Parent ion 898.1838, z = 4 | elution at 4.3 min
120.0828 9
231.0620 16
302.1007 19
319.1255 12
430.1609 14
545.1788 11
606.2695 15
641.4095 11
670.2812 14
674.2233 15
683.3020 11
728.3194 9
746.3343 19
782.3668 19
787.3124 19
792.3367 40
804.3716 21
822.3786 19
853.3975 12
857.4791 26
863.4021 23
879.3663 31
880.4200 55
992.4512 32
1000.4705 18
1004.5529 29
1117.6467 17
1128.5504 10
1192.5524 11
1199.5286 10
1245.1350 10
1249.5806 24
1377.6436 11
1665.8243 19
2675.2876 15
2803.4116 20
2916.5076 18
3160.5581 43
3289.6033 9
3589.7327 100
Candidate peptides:
1. DDAQDEINTVDLSHNQLSGDASFLFSEARPIGK (0.90)
Chemical formula: C153H237N43O57
Calculated mass: 3588.6968 Da
Mass error: +2.6 ppm
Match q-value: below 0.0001
Neutral mass: 3588.706 Da
Ions assigned:
p+ 3589.73
y29+ 3160.56
y9+ 1004.55
y8+ 857.48
y26+ 2803.41
b7+ 787.31
b3+ 302.10
y27+ 2916.51
y10+ 1117.65
b2+ 231.06
b6+ 674.22
b4+ 430.16
y6+ 641.41
b5+ 545.18
y23++ 1245.14
F immonium 120.08

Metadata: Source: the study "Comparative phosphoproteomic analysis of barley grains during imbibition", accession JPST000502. The study asks how after-ripening, which reduces grain dormancy, changes phosphosignaling in barley embryos during water imbibition. Freshly harvested and after-ripened half-grains were imbibed for 0, 1, 3 and 10 h, and the phosphoproteomes of the dissected embryos were compared. Experimental condition: organism: Hordeum vulgare; strain: Golden Promise; material: embryo; extract: phosphopeptide enrichment (HAMMOC, titania). Protein digestion was performed with trypsin. Tandem mass spectra were obtained on TripleTOF 5600.